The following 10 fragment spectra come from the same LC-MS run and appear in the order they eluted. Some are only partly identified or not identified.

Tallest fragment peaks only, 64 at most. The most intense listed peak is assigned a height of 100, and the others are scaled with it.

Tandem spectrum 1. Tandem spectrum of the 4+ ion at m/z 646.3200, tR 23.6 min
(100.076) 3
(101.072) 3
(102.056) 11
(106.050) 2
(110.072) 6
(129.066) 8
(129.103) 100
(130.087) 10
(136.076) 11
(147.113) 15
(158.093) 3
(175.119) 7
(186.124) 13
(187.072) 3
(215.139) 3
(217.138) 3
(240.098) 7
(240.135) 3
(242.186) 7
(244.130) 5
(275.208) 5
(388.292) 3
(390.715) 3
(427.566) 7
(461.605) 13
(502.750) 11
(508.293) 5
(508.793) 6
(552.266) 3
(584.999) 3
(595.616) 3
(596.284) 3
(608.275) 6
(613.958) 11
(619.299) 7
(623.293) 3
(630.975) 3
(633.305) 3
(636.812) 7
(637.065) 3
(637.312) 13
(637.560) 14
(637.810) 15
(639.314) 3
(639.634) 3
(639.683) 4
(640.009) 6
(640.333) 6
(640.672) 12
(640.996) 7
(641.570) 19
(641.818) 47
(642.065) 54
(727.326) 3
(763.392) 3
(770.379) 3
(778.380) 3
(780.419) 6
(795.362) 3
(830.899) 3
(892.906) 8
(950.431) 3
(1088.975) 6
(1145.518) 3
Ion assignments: 147.11 is y1 +K | 275.21 is y2 +K | 388.29 is y3 +I | 780.42 is y6 +NYD | 390.72 is y6^2 | 129.10 is y1-H2O | 130.09 is y1-NH3 | 763.39 is y6-NH3 | 240.10 is b2-NH3 | 892.91 is b15-NH3^2 | 1088.98 is b18-NH3^2 | 1145.52 is b19-NH3^2 | 101.07 is a1 | 641.57 is precursor-H2O^4 | 641.82 is precursor-NH3^4 | 102.06 is imm E | 136.08 is imm Y | 642.07 is precursor-NH3^4 13C
Best candidate: QQEEKIEKMRAEDGENYDIKK as its M+1 isotope
P(correct): 60%
Alternatives: other 40%
Observed mass: 2581.251 Da (M+1 peak)

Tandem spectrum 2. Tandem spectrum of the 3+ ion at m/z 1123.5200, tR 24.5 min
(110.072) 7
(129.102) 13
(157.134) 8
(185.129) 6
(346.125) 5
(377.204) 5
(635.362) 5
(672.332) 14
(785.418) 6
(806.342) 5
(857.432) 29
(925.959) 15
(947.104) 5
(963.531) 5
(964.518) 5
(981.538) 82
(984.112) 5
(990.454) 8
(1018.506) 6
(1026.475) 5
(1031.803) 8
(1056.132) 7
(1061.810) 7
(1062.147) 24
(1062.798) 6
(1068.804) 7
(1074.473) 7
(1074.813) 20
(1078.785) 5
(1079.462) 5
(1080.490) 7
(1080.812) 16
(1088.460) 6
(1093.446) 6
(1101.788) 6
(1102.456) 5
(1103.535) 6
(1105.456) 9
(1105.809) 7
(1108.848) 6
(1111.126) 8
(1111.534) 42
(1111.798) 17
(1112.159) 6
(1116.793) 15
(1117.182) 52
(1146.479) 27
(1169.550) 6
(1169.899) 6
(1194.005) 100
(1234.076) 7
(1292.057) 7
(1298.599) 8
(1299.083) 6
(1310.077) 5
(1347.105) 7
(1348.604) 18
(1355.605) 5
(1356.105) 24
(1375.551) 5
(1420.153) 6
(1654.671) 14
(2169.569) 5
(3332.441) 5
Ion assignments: 377.20 is y3 +TEK | 672.33 is y6 +GTH | 785.42 is y7 +I | 981.54 is y9 +PV | 857.43 is y15^2 | 925.96 is y16^2 +H | 1018.51 is y18^2 +NA | 1111.53 is y20^2 +GE | 1355.61 is y24^2 | 1061.81 is y28^3 | 185.13 is b2 +AL | 1146.48 is b10 | 1654.67 is b15 | 1194.01 is b21^2 | 1292.06 is b23^2 +PV | 1348.60 is b24^2 +I | 129.10 is y1-H2O | 963.53 is y9-H2O | 964.52 is y9-NH3 | 1347.11 is y24-NH3^2 | 157.13 is a2 | 1117.18 is precursor-H2O^3 | 346.13 is int(SEE) | 110.07 is imm H | 1062.15 is y28^3 13C | 1356.11 is y24^2 13C
Best candidate: ALSEEKDEEDGENAHPYRNSDPVIGTHTEK as its M+1 isotope
P(correct): 90%
Alternatives: none
Modifications: none | Chemical formula: C140H215N41O56 | Backbone bonds with an ion: 10 of 29 | Observed mass: 3367.538 Da (M+1 peak)

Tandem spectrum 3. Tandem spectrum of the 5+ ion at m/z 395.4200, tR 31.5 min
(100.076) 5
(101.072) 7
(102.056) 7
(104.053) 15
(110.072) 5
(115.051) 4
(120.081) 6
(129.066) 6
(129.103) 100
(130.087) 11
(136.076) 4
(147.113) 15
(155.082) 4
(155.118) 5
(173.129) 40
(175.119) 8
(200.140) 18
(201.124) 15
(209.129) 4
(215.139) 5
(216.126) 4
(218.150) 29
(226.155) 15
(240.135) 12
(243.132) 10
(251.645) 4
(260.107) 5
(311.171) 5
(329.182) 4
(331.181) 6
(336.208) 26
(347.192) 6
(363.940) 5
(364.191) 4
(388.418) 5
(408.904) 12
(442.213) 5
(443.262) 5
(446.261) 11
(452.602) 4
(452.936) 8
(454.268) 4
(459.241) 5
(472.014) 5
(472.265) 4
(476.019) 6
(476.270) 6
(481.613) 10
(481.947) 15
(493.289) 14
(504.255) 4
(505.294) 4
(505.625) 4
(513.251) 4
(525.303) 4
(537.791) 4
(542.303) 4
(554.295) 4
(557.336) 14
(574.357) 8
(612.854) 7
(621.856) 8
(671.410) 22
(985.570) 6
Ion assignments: 147.11 is y1 +K | 218.15 is y2 +A | 347.19 is y3 +E | 446.26 is y4 +V | 574.36 is y5 +K | 671.41 is y6 +P | 336.21 is y6^2 | 985.57 is y10 | 493.29 is y10^2 | 557.34 is y11^2 +K | 621.86 is y12^2 +E | 452.60 is y13^3 +I | 481.61 is y14^3 +S | 505.29 is y15^3 +A | 200.14 is b2 +AK | 331.18 is b3 +M | 129.10 is y1-H2O | 130.09 is y1-NH3 | 201.12 is y2-NH3 | 329.18 is y3-H2O | 612.85 is y12-H2O^2 | 442.21 is b4-H2O | 513.25 is b5-H2O | 115.05 is int(GG) | 226.16 is int(PK) | 454.27 is int(PKVE) | 525.30 is int(PKVEA) | 102.06 is imm E | 104.05 is imm M | 481.95 is y14^3 13C | 505.63 is y15^3 13C
Best candidate: AKMQ(deam)ASIEKGGSLPKVEAK
P(correct): 70%
Alternatives: AKMQASIEKGGSLPKVEAK as its M+1 isotope 30%
A deamidated peptide is hard to tell from a heavier isotope of the unmodified one.
Observed mass: 1972.064 Da

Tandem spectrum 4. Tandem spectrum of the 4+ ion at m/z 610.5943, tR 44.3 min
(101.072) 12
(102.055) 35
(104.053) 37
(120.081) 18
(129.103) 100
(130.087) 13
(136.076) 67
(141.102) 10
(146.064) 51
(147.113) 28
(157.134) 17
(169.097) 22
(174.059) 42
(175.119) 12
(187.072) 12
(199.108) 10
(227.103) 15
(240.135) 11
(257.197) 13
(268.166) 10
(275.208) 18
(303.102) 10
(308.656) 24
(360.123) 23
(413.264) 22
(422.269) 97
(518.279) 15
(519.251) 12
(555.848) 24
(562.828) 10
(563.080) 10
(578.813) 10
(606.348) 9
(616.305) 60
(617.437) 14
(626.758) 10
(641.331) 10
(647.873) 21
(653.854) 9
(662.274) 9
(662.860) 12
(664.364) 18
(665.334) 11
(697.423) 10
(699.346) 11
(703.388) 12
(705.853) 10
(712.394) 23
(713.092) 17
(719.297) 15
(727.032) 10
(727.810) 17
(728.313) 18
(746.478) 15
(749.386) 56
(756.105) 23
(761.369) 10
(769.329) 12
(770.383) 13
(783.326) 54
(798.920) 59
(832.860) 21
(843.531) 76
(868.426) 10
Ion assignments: 147.11 is y1 +K | 275.21 is y2 +K | 617.44 is y5 +TLK | 746.48 is y6 +E | 843.53 is y7 +P | 422.27 is y7^2 | 555.85 is y10^2 +PAV | 713.09 is y19^3 | 756.11 is y20^3 +E | 174.06 is b1 +(ac)-M | 303.10 is b2 +E | 360.12 is b3 +G | 665.33 is b11^2 | 749.39 is b13^2 +PA | 798.92 is b14^2 +V | 129.10 is y1-H2O | 130.09 is y1-NH3 | 257.20 is y2-H2O | 413.26 is y7-H2O^2 | 146.06 is a1 | 141.10 is int(PA-CO) | 169.10 is int(PA) | 187.07 is int(EG) | 199.11 is int(PE-CO) | 227.10 is int(PE) | 268.17 is int(VPA) | 697.42 is int(PETLKK) | 102.06 is imm E | 104.05 is imm M
Best candidate: (ac)-MEGVEEKKKEVPAVPETLKKK
P(correct): 99%
Alternatives: none
Modifications: acetylation on the N-terminus | Chemical formula: C108H187N27O34S | Backbone bonds with an ion: 10 of 20 | Observed mass: 2438.348 Da

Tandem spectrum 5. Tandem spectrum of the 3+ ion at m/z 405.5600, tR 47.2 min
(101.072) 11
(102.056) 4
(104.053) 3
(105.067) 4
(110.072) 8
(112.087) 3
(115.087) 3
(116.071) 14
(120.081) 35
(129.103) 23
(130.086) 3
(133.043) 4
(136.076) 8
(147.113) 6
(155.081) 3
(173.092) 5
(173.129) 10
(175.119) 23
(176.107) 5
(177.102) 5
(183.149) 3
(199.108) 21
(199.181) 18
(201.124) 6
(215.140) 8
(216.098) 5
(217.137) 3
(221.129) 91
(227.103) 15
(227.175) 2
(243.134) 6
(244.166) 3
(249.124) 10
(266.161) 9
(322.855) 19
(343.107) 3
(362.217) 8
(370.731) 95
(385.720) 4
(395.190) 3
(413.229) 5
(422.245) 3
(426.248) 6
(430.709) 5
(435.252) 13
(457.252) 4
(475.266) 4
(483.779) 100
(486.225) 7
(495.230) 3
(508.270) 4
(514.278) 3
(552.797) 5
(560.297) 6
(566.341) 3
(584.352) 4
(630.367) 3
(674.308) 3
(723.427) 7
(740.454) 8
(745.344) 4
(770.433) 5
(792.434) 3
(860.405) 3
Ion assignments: 175.12 is y1 +R | 740.45 is y6 | 370.73 is y6^2 | 435.25 is y7^2 +E | 483.78 is y8^2 +P | 322.86 is y8^3 | 249.12 is b2 +TF | 723.43 is y6-NH3 | 362.22 is y6-NH3^2 | 426.25 is y7-H2O^2 | 475.27 is y8-NH3^2 | 221.13 is a2 | 199.11 is int(PE-CO) | 227.10 is int(PE) | 395.19 is int(PEPA) | 566.34 is int(PAQLR) | 101.07 is imm Q | 102.06 is imm E | 112.09 is imm R-NH3 | 120.08 is imm F
Best candidate: TFPEPAQLRR
P(correct): 90%
Alternatives: none
Modifications: none | Chemical formula: C54H87N17O15 | Backbone bonds with an ion: 4 of 9 | Observed mass: 1213.658 Da

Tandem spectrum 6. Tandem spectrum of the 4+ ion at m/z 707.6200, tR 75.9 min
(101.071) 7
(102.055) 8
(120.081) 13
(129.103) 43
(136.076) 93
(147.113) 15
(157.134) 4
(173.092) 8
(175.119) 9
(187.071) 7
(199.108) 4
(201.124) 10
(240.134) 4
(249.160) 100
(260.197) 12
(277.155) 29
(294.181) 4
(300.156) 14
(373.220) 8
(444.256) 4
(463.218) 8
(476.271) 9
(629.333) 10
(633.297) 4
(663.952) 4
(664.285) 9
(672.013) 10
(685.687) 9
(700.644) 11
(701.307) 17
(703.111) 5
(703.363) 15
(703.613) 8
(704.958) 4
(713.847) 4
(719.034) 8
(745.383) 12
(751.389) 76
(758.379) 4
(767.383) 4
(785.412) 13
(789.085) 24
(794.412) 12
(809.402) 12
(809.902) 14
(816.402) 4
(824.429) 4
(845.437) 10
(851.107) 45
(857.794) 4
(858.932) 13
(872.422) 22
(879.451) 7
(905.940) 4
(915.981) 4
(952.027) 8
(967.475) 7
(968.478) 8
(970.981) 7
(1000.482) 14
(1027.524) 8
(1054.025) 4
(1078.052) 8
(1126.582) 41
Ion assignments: 147.11 is y1 +K | 260.20 is y2 +L | 476.27 is y4 +SE | 970.98 is y16^2 | 1027.52 is y17^2 +L | 1078.05 is y18^2 +T | 719.03 is y18^3 | 1126.58 is y19^2 +P | 751.39 is y19^3 | 789.09 is y20^3 +L | 851.11 is y22^3 +AD | 277.16 is b2 +YL | 463.22 is b4 +AD | 129.10 is y1-H2O | 249.16 is a2 | 703.11 is precursor-H2O^4 | 703.36 is precursor-NH3^4 | 187.07 is int(AD) | 199.11 is int(PT) | 300.16 is int(LAD) | 101.07 is imm Q | 102.06 is imm E | 136.08 is imm Y | 703.61 is precursor-NH3^4 13C
Best candidate: YLADLPTLEDHQKQSQQLKDSELK
P(correct): 90%
Alternatives: none
Modifications: none | Chemical formula: C123H199N33O43 | Backbone bonds with an ion: 9 of 23 | Observed mass: 2826.451 Da

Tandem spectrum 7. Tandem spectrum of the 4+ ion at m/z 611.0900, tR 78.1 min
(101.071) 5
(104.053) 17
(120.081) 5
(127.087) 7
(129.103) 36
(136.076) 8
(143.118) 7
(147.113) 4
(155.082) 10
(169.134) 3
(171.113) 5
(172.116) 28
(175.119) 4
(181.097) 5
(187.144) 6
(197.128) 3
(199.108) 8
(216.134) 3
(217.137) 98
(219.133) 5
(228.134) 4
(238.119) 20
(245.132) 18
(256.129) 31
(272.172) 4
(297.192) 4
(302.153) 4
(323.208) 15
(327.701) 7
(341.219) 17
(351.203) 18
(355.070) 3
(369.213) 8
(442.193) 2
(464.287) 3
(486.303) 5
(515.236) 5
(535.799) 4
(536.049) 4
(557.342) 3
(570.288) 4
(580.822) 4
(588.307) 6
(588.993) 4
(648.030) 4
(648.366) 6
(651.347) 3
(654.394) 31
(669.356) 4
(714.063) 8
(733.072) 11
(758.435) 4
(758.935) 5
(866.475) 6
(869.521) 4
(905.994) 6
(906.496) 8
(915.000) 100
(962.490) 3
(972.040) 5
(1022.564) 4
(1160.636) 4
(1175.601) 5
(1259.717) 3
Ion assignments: 175.12 is y1 +R | 272.17 is y2 +P | 486.30 is y4 +TL | 557.34 is y5 +A | 654.39 is y6 +P | 327.70 is y6^2 | 869.52 is y8 +SK | 1160.64 is y10 +YQ | 580.82 is y10^2 | 1259.72 is y11 +V | 758.44 is y13^2 +QK | 866.48 is y15^2 +TD | 915.00 is y16^2 +P | 648.03 is y17^3 +I | 714.06 is y19^3 +PT | 535.80 is y19^4 | 733.07 is y20^3 +G | 245.13 is b2 +MI | 302.15 is b3 +G | 905.99 is y16-H2O^2 | 217.14 is a2 | 127.09 is int(GP-CO) | 143.12 is int(IG-CO) | 155.08 is int(GP) | 171.11 is int(IG) | 181.10 is int(PT-H2O) | 199.11 is int(PT) | 216.13 is int(SK) | 238.12 is int(GPT-H2O) | 256.13 is int(GPT) | 297.19 is int(KPA) | 369.21 is int(IGPT) | 442.19 is int(PTDQ) | 570.29 is int(PTDQK) | 669.36 is int(PTDQKV) | 101.07 is imm Q | 104.05 is imm M | 136.08 is imm Y | 536.05 is y19^4 13C | 648.37 is y17^3 13C | 758.94 is y13^2 13C | 906.50 is y16-H2O^2 13C
Best candidate: MIGPTIPTDQKVYQSKPATLPR
P(correct): 90%
Alternatives: none
Modifications: none | Chemical formula: C109H181N29O32S | Backbone bonds with an ion: 14 of 21 | Observed mass: 2440.331 Da

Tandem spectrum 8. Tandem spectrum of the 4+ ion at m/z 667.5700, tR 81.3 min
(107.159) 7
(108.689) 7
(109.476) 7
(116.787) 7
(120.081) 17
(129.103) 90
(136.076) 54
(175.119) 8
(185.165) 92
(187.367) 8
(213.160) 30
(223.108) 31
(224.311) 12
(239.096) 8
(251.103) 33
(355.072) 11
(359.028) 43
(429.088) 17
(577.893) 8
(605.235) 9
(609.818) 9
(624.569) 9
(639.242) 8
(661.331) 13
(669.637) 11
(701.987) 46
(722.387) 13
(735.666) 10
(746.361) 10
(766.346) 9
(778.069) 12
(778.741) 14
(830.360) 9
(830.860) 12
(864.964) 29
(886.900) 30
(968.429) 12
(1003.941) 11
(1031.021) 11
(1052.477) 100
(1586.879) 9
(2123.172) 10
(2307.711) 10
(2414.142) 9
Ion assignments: 175.12 is y1 +R | 830.36 is y13^2 | 886.90 is y14^2 +L | 968.43 is y15^2 +Y | 1003.94 is y16^2 +A | 669.64 is y16^3 | 1052.48 is y17^2 +P | 701.99 is y17^3 | 735.67 is y18^3 +T | 213.16 is b2 +LV | 185.17 is a2 | 223.11 is int(SY-CO) | 251.10 is int(SY) | 136.08 is imm Y | 830.86 is y13^2 13C
Best candidate: LVSYTPAYLEGSC(cam)KDC(cam)IKDYER
P(correct): 90%
Alternatives: none
Modifications: carbamidomethylation on C13 and carbamidomethylation on C16 | Chemical formula: C116H179N29O39S2 | Backbone bonds with an ion: 8 of 21 | Observed mass: 2666.251 Da

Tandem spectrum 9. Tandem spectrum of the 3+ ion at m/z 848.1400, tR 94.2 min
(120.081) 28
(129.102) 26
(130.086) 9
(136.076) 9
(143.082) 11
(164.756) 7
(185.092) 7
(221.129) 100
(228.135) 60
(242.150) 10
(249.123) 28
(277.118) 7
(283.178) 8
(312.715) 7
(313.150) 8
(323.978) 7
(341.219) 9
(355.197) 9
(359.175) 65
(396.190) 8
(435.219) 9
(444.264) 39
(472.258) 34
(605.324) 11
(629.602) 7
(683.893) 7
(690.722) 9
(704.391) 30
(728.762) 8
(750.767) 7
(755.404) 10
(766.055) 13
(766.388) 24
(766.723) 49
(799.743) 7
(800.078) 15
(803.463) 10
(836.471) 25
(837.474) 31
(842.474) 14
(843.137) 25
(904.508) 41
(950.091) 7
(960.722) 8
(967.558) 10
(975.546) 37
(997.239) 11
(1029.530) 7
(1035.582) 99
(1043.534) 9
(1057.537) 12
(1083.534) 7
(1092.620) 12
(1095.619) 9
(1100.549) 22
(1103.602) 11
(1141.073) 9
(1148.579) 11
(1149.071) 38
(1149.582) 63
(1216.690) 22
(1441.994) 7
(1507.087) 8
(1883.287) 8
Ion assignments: 435.22 is y5 | 605.32 is y7 +AV | 704.39 is y8 +V | 803.46 is y9 +V | 904.51 is y10 +T | 975.55 is y11 +A | 1103.60 is y12 +Q | 1216.69 is y13 +L | 1035.58 is y21^2 | 228.14 is b3 +GGI | 359.18 is b4 +M | 472.26 is b5 +L | 129.10 is y1-H2O | 130.09 is y1-NH3 | 444.26 is a5 | 341.22 is int(VLQ) | 355.20 is int(PEK)
Best candidate: GGIMLPEKSQGKVLQATVVAVGSGSK as its M+1 isotope
P(correct): 90%
Alternatives: none
Modifications: none | Chemical formula: C110H193N31O35S | Backbone bonds with an ion: 11 of 25 | Observed mass: 2541.398 Da (M+1 peak)

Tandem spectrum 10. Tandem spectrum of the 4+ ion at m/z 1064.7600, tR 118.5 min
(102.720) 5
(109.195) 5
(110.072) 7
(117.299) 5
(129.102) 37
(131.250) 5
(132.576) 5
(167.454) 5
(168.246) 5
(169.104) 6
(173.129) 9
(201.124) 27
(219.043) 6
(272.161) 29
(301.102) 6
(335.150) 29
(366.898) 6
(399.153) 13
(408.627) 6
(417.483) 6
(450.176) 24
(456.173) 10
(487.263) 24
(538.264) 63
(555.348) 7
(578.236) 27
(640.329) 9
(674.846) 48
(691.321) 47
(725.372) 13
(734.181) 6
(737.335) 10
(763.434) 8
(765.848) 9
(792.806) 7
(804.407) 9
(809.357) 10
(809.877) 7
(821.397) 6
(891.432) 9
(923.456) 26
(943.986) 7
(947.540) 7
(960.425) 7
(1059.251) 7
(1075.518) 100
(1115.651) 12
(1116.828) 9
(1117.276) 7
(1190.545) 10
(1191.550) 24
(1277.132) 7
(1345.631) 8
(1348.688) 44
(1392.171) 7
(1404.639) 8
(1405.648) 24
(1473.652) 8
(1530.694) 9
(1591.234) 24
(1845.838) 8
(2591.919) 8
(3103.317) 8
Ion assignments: 335.15 is y2 +C(cam)R | 450.18 is y3 +D | 578.24 is y4 +Q | 691.32 is y5 +L | 804.41 is y6 +L | 891.43 is y7 +S | 1075.52 is y9 +PS | 538.26 is y9^2 | 1190.55 is y10 +D | 1473.65 is y13 +PDA | 737.34 is y13^2 | 1530.69 is y14 +G | 765.85 is y14^2 | 809.36 is y15^2 +S | 1191.55 is y33^3 | 555.35 is b5 | 1115.65 is b11 | 173.13 is int(SL-CO) | 201.12 is int(SL) | 399.15 is int(PDAD)
Best candidate: VLKVDGAYVAVKFPGTSSNTNC(cam)QNSSGPDADPSSLLQDC(cam)R as its M+1 isotope
P(correct): 35%
Alternatives: VLKVDGAYVAVKFPGTSSNTNC(cam)QN(deam)SSGPDADPSSLLQDC(cam)R 15%; VLKVDGAYVAVKFPGTSSNTN(deam)C(cam)QNSSGPDADPSSLLQDC(cam)R 15%; VLKVDGAYVAVKFPGTSSN(deam)TNC(cam)QNSSGPDADPSSLLQDC(cam)R 15%; other 20%
Observed mass: 4255.011 Da (M+1 peak)

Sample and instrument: The biological source of the sample is Homo sapiens. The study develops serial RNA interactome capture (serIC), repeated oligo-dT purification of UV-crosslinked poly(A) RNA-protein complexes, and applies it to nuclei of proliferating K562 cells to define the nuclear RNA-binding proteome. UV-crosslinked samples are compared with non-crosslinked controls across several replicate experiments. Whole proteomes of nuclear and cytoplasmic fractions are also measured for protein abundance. Sample conditions: strain: K562; material: cytoplasmic fraction; extract: total protein; method: nanoLC-MS/MS Q Exactive Plus, data-dependent. Proteolysis was carried out with trypsin. Fragmentation mode: HCD.